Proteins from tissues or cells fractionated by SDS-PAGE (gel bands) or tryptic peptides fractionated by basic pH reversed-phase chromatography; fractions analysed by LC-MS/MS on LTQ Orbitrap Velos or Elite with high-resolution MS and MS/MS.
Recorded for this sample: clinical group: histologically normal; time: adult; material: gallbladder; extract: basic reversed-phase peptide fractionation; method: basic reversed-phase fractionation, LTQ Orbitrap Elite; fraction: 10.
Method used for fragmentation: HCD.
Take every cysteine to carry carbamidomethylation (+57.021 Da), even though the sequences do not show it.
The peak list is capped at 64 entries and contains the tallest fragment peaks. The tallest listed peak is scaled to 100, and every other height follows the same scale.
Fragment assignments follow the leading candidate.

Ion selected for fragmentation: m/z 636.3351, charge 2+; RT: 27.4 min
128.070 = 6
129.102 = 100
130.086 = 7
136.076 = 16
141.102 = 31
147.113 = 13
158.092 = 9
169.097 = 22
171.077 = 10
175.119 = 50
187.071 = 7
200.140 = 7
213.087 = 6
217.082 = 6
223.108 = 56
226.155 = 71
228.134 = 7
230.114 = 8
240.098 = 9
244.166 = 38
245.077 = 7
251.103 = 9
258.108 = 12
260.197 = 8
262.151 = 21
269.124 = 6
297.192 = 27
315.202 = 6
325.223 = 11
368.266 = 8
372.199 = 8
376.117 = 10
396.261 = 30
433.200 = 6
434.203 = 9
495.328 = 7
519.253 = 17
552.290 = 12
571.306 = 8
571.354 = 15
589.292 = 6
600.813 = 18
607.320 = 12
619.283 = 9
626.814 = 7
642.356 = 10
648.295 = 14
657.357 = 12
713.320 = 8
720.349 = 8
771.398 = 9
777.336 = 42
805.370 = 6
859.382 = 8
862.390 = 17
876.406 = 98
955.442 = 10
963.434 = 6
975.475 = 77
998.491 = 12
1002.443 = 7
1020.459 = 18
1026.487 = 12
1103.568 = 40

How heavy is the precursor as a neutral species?
1270.656 Da, calculated as (m/z − 1.00728) × 2.

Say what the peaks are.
{"a(2)": 141.10, "y(1)-17": 158.09, "b(2)": 169.10, "y(1)": 175.12, "internal ES": 217.08, "internal PK": 226.16, "internal EQ-28": 230.11, "internal EQ-18": 240.10, "internal EQ": 258.11, "y(2)": 262.15, "b(3)": 297.19, "internal PKV": 325.22, "a(4)": 368.27, "b(4)": 396.26, "b(5)": 495.33, "y(4)": 519.25, "y(9)^2": 552.29, "y(10)^2": 600.81, "y(5)": 648.30, "y(6)": 777.34, "y(7)-17": 859.38, "y(7)": 876.41, "y(8)": 975.48, "y(9)": 1103.57}

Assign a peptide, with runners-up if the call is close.
1. APKVVEEQESR [0.99]

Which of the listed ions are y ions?
y1, y2, y4, y5, y6, y7, y8, y9 and y10.

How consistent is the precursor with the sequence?
The mass error is +3.1 ppm, as the calculated m/z is 636.3331.